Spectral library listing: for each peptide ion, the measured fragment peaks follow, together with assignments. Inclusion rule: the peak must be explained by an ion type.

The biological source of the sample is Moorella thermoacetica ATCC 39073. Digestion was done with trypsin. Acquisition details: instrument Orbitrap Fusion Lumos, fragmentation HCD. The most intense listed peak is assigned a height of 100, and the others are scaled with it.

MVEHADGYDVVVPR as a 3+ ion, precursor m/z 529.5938
110.072	14	immonium H
136.076	45	immonium Y
175.119	24	y1
203.122	16	a2
255.146	15	y2-NH3
272.172	29	y2
371.241	52	y3
470.309	100	y4
497.215	9	b4
509.701	8	b9^2
568.256	15	b5
569.377	29	y5
740.305	18	b7
903.364	8	b8
1018.393	59	b9
1117.460	12	b10
Confidence in the match: 99%

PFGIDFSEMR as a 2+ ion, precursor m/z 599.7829
120.081	21	immonium F
143.118	5	int(GI-CO)
171.113	4	int(GI)
175.119	16	y1
217.134	54	a2
245.129	17	b2
302.150	22	b3
306.160	13	y2
522.235	7	y4
530.260	4	b5
669.304	33	y5
784.330	43	y6
897.412	10	y7
954.435	100	y8
1101.504	63	y9
Confidence in the match: 99%